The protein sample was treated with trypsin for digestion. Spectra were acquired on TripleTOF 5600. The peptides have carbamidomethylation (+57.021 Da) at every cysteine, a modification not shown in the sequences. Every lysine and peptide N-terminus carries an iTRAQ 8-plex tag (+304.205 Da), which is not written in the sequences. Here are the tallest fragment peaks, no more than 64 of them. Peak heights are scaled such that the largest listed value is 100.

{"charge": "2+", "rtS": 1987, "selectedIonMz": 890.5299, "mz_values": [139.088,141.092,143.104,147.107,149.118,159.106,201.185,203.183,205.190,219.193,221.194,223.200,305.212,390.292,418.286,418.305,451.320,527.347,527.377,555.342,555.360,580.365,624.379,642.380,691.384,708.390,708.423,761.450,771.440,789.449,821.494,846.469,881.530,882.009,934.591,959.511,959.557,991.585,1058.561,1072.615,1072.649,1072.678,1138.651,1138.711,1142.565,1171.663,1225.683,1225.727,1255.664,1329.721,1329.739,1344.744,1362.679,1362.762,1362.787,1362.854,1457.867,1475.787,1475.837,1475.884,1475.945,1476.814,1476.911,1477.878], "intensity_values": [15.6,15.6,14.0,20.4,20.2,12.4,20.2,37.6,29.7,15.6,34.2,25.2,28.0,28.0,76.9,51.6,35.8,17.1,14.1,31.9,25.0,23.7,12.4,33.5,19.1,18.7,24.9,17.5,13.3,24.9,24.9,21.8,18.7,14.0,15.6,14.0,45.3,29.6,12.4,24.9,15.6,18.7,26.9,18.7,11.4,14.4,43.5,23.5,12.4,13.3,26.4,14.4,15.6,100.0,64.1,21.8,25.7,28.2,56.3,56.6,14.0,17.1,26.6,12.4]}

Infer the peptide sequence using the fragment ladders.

The 2+ precursor ion, m/z 890.5299, has neutral mass 1779.045 Da.

y series, read from the C-terminus, beginning at water plus a proton (19.018):
y1 451.320: +432.302 = K(+304.21)
y2 580.365: +129.045 = E
y3 708.423: +128.058 = Q
y4 821.494: +113.071 = L/I
y5 934.591: +113.097 = L/I
y ion 1225.727: +291.136 = a gap that fits Q + Y (order open)
End of the y ladder to MH+: 554.33 = a gap (residues unknown)

The b ions, taken from the N-terminus, build up from a proton (1.007):
b1 418.305: +417.298 = L/I with the terminal +304.21
b2 555.360: +137.055 = H
b3 642.380: +87.020 = S
b4 789.449: +147.069 = F
b5 846.469: +57.020 = G
b6 959.557: +113.088 = L/I
b7 1072.649: +113.092 = L/I
b9 1329.739: +257.090 = a gap that fits C(+57.02) + P, or E + Q (order open)
Taking water and the last b ion from MH+ leaves 432.30 = K(+304.21)

matched_peptide = IHSFGLIQEK; calculated_mass = 1779.050 Da. Telling L from I takes more than these masses.

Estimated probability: 0.99
Peaks accounted for: 451.320: y1+, 580.365: y2+, 708.423: y3+, 821.494: y4+, 934.591: y5+, 1225.727: y8+, 1362.762: y9+, 418.305: b1+, 555.360: b2+, 642.380: b3+, 789.449: b4+, 846.469: b5+, 959.557: b6+, 1072.649: b7+, 1329.739: b9+, 691.384: y3-NH3+, 1344.744: y9-H2O+, 624.379: b3-H2O+, 771.440: b4-H2O+, 881.530: p-H2O++, 882.009: p-NH3++, 305.212: whole tag